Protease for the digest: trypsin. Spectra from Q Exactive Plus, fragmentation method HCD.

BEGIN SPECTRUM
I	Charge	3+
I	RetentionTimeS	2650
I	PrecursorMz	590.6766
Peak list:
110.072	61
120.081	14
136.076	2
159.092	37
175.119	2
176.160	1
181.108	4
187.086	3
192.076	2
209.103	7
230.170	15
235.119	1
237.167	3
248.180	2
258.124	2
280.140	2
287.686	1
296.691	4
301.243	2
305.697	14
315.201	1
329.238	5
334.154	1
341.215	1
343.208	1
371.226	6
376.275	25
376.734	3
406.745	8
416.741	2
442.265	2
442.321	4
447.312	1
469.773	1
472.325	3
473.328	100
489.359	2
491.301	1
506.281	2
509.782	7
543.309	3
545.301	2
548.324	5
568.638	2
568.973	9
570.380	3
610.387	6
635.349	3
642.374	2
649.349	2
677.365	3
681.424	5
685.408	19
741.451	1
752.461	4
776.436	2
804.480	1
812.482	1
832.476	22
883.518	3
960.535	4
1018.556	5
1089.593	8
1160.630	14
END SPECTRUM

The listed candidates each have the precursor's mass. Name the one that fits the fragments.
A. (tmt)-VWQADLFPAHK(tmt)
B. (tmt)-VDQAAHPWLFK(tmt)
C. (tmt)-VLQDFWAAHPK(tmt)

Choice C, (tmt)-VLQDFWAAHPK(tmt).

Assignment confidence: 0.99
Marked peaks: 473.33 y2, 110.07 Imm-H, 159.09 Imm-W, 376.28 y1, 832.48 b5, 685.41 b4, 230.17 intact tag, 120.08 Imm-F, 305.70 y3^2+, 1160.63 b8, 1089.59 b7, 209.10 int AH, 610.39 y3, 681.42 y4, 1018.56 b6, 329.24 b1, 181.11 int AH-CO, 442.32 b2, 752.46 y5, 237.17 y2^2+, 570.38 b3, 376.73 y5^2+, 543.31 y7^2+, 649.35 b9^2+, 301.24 a1, 280.14 int AAH, 258.12 int WA, 235.12 int HP, 341.22 y4^2+, 469.77 y6^2+, 804.48 a5, 334.15 int FW